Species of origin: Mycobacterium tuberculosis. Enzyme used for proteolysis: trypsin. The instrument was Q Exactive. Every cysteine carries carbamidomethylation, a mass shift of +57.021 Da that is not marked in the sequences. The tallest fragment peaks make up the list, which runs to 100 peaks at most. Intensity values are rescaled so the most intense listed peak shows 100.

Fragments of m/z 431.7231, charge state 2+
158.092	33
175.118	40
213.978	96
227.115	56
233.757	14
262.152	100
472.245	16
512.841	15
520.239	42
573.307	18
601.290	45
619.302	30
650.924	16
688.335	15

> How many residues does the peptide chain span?
7 amino acid residues.

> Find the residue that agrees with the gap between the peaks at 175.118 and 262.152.
The step is 87.034; serine (S) has residue mass 87.032 and matches it.

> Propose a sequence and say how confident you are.
* SRVEESR (confidence 99%)

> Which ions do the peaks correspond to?
y1-NH3 at 158.092, y1 at 175.118, b2-NH3 at 227.115, y2 at 262.152, b4 at 472.245, y4 at 520.239, b5 at 601.290, y5 at 619.302, b6 at 688.335

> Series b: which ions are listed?
b4, b5 and b6.